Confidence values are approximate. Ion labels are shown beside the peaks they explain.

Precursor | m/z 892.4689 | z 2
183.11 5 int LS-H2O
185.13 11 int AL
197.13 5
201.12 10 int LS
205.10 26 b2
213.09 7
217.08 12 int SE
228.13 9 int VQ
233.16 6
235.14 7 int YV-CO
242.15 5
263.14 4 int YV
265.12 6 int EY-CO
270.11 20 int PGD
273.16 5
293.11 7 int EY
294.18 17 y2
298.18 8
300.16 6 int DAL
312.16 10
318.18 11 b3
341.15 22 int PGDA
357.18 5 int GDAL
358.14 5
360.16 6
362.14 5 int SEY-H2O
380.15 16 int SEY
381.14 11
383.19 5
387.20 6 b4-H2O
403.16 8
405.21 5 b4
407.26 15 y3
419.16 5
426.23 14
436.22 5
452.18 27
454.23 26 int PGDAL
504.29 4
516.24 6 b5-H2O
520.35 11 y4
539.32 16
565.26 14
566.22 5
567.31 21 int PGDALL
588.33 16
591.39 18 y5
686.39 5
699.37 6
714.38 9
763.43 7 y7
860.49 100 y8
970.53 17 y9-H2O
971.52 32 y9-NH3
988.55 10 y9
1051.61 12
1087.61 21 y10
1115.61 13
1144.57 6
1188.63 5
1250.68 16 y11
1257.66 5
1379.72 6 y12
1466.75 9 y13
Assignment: GFLSEYVQPGDALLFK (firm, 99%)
Modified residues: none
Molecular formula: C85H126N18O24
Calculated mass: 1782.9192 Da
Precursor error: +2.2 ppm
Source protein: UDP-N-acetylmuramoyl-tripeptide--D-alanyl-D-alanine ligase (murF, Q8KGD0)
Protein positions: 438-453
Species: Chlorobaculum tepidum

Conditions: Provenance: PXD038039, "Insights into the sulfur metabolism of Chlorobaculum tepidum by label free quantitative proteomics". Source organism: Chlorobaculum tepidum TLS. Sample details: material: whole cell lysate; time: 20 hours post incubation. Proteins were subjected to digestion with trypsin. Precursors were fragmented using HCD.